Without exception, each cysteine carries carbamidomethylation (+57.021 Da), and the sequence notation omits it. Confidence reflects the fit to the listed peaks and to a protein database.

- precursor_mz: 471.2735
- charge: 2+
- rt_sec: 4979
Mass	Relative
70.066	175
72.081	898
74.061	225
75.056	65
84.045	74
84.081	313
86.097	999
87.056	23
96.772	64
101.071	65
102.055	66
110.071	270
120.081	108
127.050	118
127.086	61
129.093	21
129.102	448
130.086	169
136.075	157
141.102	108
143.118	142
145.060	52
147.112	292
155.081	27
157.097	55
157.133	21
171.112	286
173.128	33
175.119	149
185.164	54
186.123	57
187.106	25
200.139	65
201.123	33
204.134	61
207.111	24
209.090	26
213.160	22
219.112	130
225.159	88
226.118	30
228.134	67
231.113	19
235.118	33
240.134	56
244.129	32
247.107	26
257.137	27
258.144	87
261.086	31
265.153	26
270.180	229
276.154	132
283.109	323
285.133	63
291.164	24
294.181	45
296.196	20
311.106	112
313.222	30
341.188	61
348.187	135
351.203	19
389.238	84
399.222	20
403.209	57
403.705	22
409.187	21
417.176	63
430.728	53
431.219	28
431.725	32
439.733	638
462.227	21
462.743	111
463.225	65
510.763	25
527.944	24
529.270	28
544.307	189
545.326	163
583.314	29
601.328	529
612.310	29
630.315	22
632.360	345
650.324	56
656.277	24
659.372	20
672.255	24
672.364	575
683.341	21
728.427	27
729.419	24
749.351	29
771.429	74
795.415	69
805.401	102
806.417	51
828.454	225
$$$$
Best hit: LGVAGPVGSGK
Conf.: 99%
Modifications: none; Elemental formula: C41H72N12O13; Precursor mass error: -1.8 ppm; Order not fixed by the main ion series: P6-V7
Annotated peaks:
- 70.066: imm(P)
- 72.081: imm(V)
- 84.081: imm(K-NH3)
- 86.097: imm(L/I)
- 127.050: internal GS-H2O
- 127.086: internal GP-CO
- 129.102: y1-H2O
- 130.086: y1-NH3
- 143.118: a2
- 145.060: internal GS
- 147.112: y1
- 155.081: internal GP
- 157.097: internal GV
- 171.112: b2
- 186.123: y2-H2O
- 187.106: y2-NH3
- 204.134: y2
- 226.118: internal AGP
- 228.134: internal GVA
- 244.129: internal VGS
- 270.180: b3
- 291.164: y3
- 348.187: y4
- 544.307: y6
- 583.314: y7-H2O
- 601.328: y7
- 672.364: y8
- 771.429: y9
- 828.454: y10

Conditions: Sample details: organism: Synechococcus; treatment: cyanophage infection. The digesting enzyme was trypsin. Setup: Q Exactive, HCD.